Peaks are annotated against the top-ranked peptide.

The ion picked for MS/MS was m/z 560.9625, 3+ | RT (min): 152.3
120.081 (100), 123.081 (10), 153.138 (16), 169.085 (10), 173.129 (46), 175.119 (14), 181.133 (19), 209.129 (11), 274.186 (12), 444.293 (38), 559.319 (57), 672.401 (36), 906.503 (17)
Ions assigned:
175.119 → y1
274.186 → y2
444.293 → y3
559.319 → y4
672.401 → y5
906.503 → y7
173.129 → a2
120.081 → immonium F
Proposed peptide: SLNNQFASFIDK[+42.0106]VR, probability 40%

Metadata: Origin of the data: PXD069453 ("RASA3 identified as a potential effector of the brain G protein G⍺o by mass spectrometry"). Sample origin: Mus musculus. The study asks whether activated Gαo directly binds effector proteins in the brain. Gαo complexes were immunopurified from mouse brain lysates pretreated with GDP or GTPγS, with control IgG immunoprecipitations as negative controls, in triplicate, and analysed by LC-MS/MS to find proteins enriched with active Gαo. Enzymatic digestion was performed using trypsin. MS used: Q Exactive Plus.